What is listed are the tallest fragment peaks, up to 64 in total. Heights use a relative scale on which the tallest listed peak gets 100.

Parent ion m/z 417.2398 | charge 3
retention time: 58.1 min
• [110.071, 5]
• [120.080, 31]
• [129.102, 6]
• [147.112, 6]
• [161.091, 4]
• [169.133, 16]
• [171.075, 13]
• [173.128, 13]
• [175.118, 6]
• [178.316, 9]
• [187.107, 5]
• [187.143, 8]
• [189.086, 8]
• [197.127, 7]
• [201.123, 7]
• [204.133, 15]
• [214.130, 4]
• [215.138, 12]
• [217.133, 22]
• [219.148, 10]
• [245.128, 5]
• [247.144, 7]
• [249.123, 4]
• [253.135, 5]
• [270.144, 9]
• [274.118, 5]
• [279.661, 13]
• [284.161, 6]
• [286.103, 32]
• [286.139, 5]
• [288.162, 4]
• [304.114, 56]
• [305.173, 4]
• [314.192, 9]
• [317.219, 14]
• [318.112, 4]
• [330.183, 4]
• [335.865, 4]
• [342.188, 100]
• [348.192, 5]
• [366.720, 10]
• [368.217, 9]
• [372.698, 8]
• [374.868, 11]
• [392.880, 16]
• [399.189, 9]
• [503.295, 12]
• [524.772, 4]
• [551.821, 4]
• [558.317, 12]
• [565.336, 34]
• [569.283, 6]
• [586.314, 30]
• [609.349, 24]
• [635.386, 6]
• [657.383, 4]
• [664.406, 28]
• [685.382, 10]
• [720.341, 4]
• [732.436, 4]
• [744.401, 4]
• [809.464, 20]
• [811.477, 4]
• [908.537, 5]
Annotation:
imm F	120.080
y(1)-18	129.102
y(1)	147.112
y(2)-17	187.107
y(4)-17^2	201.123
y(2)	204.133
b(2)	214.130
a(3)	314.192
y(3)	317.219
int VFT-18	330.183
b(3)	342.188
int VFT	348.192
a(5)	558.317
y(5)	565.336
b(5)-17	569.283
b(5)	586.314
a(6)	657.383
y(6)	664.406
b(6)	685.382
y(7)	811.477
y(8)	908.537
Peptide: RGQPFVFTLGK
P(correct): 99%
Other possibilities: nothing close
Mods: none; Chemical formula: C59H92N16O14; Explained intensity: 44%; Bond coverage: 8 of 10; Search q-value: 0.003; Observed mass: 1248.698 Da; Residues whose order the peaks leave open: R1-G2, F7-T8

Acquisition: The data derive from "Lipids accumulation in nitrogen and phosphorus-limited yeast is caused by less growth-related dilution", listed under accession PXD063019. Species in the dataset: Yarrowia lipolytica and Rhodotorula toruloides. Recorded for this sample: strain: IFO0880; material: cells; method: label-free data-dependent acquisition, Orbitrap Fusion Lumos. For digestion, trypsin was used. Fragmented by HCD.